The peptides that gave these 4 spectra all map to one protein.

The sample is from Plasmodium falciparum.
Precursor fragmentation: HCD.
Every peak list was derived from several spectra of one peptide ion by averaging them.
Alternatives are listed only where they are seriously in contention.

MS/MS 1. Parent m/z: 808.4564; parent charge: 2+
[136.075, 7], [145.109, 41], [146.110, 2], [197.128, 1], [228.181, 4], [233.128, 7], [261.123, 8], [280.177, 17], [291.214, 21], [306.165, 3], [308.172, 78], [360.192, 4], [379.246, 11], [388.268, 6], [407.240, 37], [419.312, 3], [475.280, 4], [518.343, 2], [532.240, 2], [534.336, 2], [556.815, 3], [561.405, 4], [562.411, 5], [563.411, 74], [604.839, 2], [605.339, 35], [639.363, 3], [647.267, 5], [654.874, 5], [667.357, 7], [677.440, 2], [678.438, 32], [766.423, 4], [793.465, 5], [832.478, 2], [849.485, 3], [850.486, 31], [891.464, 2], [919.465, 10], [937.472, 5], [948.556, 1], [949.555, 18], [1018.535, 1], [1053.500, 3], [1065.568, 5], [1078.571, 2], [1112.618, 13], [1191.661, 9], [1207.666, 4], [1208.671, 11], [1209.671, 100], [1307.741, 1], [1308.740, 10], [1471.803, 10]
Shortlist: {"[+144.1021]-YVPYVGDDK[+144.1021]K[+144.1021]": "99%"}
Peak assignments: 291.214 is y1 +K[+144.1021], 563.411 is y2 +K[+144.1021], 678.438 is y3 +D, 793.465 is y4 +D, 850.486 is y5 +G, 949.555 is y6 +V, 475.280 is y6++, 1112.618 is y7 +Y, 556.815 is y7++, 1209.671 is y8 +P, 605.339 is y8++, 1308.740 is y9 +V, 654.874 is y9++, 308.172 is b1 +[+144.1021]-Y, 407.240 is b2 +V, 667.357 is b4 +PY, 766.423 is b5 +V, 1053.500 is b8 +GDD, 832.478 is y5-H2O, 1191.661 is y8-H2O, 280.177 is a1, 379.246 is a2, 639.363 is a4, 197.128 is int VP, 233.128 is int PY-CO, 261.123 is int PY, 360.192 is int VPY, 532.240 is int PYVGD, 647.267 is int PYVGDD, 136.075 is imm Y, 145.109 is tag ion, 146.110 is tag ion isotope

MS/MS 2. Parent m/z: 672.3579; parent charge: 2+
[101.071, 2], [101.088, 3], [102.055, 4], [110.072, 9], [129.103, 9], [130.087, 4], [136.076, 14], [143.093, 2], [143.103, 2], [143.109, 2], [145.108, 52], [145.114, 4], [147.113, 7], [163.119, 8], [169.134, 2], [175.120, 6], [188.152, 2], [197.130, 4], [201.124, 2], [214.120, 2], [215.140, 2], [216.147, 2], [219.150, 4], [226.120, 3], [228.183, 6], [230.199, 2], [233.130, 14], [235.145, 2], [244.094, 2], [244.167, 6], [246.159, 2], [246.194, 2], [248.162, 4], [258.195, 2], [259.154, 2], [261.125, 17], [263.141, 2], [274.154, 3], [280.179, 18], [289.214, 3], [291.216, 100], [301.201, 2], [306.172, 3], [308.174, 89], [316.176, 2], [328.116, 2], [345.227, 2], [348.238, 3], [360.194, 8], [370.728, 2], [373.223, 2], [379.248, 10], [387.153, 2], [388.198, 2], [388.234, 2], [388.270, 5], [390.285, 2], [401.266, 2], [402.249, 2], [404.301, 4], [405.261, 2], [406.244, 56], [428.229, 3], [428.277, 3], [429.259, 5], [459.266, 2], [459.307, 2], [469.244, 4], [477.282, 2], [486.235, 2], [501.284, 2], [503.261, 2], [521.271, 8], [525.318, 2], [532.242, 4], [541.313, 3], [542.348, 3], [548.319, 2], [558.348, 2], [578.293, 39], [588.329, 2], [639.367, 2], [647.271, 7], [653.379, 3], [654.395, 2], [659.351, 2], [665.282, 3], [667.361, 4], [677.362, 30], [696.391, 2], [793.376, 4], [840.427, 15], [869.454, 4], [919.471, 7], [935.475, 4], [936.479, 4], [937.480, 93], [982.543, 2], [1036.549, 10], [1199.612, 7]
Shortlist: {"[+144.1021]-YVPYVGDDK[+144.1021]": "99%"}
Peak assignments: 291.216 is y1 +K[+144.1021], 406.244 is y2 +D, 521.271 is y3 +D, 578.293 is y4 +G, 677.362 is y5 +V, 840.427 is y6 +Y, 937.480 is y7 +P, 469.244 is y7++, 1036.549 is y8 +V, 308.174 is b1 +[+144.1021]-Y, 667.361 is b4 +VPY, 388.234 is y2-H2O, 503.261 is y3-H2O, 659.351 is y5-H2O, 919.471 is y7-H2O, 280.179 is a1, 379.248 is a2, 639.367 is a4, 169.134 is int VP-CO, 197.130 is int VP, 233.130 is int PY-CO, 235.145 is int YV-CO, 261.125 is int PY, 263.141 is int YV, 360.194 is int VPY, 387.153 is int VGDD, 459.266 is int VPYV, 532.242 is int PYVGD, 647.271 is int PYVGDD, 136.076 is imm Y, 145.108 is tag ion

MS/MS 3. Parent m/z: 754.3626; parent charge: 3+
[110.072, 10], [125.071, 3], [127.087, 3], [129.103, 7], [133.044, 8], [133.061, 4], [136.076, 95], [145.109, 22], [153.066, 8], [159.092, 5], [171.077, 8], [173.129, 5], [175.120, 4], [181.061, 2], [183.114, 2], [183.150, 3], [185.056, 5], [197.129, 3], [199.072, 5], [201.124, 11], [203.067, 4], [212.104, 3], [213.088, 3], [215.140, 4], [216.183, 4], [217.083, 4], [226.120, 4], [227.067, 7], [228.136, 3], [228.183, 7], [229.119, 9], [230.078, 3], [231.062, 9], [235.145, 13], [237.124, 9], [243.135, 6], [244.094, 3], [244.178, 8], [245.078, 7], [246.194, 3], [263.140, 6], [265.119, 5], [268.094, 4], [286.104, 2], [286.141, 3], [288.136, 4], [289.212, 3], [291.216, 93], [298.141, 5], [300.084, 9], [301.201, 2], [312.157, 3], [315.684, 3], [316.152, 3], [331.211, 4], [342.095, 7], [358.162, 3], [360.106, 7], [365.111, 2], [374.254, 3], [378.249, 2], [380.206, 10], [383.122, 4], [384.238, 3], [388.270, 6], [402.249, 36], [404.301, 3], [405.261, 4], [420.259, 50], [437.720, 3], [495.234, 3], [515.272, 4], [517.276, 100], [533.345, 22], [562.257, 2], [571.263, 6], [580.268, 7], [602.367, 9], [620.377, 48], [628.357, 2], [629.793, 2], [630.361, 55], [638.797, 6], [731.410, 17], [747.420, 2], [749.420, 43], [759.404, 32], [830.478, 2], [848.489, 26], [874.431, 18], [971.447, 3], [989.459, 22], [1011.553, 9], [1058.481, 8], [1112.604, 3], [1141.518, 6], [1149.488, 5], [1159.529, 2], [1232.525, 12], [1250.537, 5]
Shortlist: {"[+144.1021]-VSADIEDDC[+57.0215]TYVESLEK[+144.1021]": "99%"}
Peak assignments: 291.216 is y1 +K[+144.1021], 420.259 is y2 +E, 533.345 is y3 +L, 620.377 is y4 +S, 749.420 is y5 +E, 848.489 is y6 +V, 1011.553 is y7 +Y, 1112.604 is y8 +T, 244.178 is b1 +[+144.1021]-V, 331.211 is b2 +S, 402.249 is b3 +A, 517.276 is b4 +D, 630.361 is b5 +I, 759.404 is b6 +E, 874.431 is b7 +D, 989.459 is b8 +D, 1149.488 is b9 +C[+57.0215], 1250.537 is b10 +T, 602.367 is y4-H2O, 731.410 is y5-H2O, 830.478 is y6-H2O, 384.238 is b3-H2O, 971.447 is b8-H2O, 1232.525 is b10-H2O, 216.183 is a1, 374.254 is a3, 173.129 is int SL-CO, 183.114 is int SL-H2O, 199.072 is int ES-H2O, 201.124 is int SL, 203.067 is int DD-CO, 215.140 is int IE-CO, 217.083 is int ES, 227.067 is int ED-H2O, 229.119 is int DI, 231.062 is int DD, 235.145 is int YV-CO, 237.124 is int TY-CO, 243.135 is int IE, 245.078 is int ED, 263.140 is int YV, 265.119 is int TY, 298.141 is int VES-H2O, 316.152 is int VES, 342.095 is int EDD-H2O, 358.162 is int DIE, 360.106 is int EDD, 133.044 is imm C(cam), 136.076 is imm Y, 145.109 is tag ion

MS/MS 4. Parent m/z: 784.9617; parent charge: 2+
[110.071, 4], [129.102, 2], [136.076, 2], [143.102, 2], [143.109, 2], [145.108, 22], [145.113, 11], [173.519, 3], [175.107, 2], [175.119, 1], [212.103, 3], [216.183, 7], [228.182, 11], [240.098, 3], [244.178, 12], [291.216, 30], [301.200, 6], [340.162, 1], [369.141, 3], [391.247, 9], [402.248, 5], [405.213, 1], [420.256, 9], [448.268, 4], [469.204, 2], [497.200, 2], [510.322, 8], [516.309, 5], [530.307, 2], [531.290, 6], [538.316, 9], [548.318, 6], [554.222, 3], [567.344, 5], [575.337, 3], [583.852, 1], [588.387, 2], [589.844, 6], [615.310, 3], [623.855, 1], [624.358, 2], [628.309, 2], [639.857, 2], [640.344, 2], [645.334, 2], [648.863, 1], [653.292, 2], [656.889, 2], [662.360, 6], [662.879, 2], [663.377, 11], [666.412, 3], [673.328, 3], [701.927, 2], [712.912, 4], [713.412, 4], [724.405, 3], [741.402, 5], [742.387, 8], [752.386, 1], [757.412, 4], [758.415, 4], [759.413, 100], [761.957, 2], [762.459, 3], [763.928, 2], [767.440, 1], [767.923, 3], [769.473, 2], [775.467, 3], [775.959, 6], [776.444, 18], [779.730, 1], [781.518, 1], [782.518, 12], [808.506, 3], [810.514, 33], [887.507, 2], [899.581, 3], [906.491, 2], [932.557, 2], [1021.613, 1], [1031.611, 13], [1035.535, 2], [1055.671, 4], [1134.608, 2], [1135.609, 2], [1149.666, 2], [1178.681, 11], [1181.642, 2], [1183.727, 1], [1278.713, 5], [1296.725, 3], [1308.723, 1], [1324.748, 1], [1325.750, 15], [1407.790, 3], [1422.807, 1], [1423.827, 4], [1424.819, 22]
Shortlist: {"[+144.1021]-VFFK[+144.1021]PNQEK[+144.1021]": "99%"}
Peak assignments: 291.216 is y1 +K[+144.1021], 420.256 is y2 +E, 548.318 is y3 +Q, 662.360 is y4 +N, 759.413 is y5 +P, 1031.611 is y6 +K[+144.1021], 516.309 is y6++, 1178.681 is y7 +F, 589.844 is y7++, 1325.750 is y8 +F, 663.377 is y8++, 244.178 is b1 +[+144.1021]-V, 391.247 is b2 +F, 538.316 is b3 +F, 810.514 is b4 +K[+144.1021], 1021.613 is b6 +PN, 1149.666 is b7 +Q, 575.337 is b7++, 1278.713 is b8 +E, 639.857 is b8++, 402.248 is y2-H2O, 530.307 is y3-H2O, 531.290 is y3-NH3, 645.334 is y4-NH3, 741.402 is y5-H2O, 742.387 is y5-NH3, 1308.723 is y8-NH3, 216.183 is a1, 510.322 is a3, 782.518 is a4, 775.959 is precursor-H2O++, 776.444 is precursor-NH3++, 212.103 is int PN, 340.162 is int PNQ, 469.204 is int PNQE, 567.344 is int FFK[+144.1021], 145.108 is tag ion

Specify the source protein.
Inositol-3-phosphate synthase 1 (INO1, Q8I3Y8).

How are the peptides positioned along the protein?
VSADIEDDCTYVESLEK (424-440), YVPYVGDDK (451-459), YVPYVGDDKK (451-460), VFFKPNQEK (506-514).

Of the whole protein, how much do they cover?
36 of its 604 residues (6%).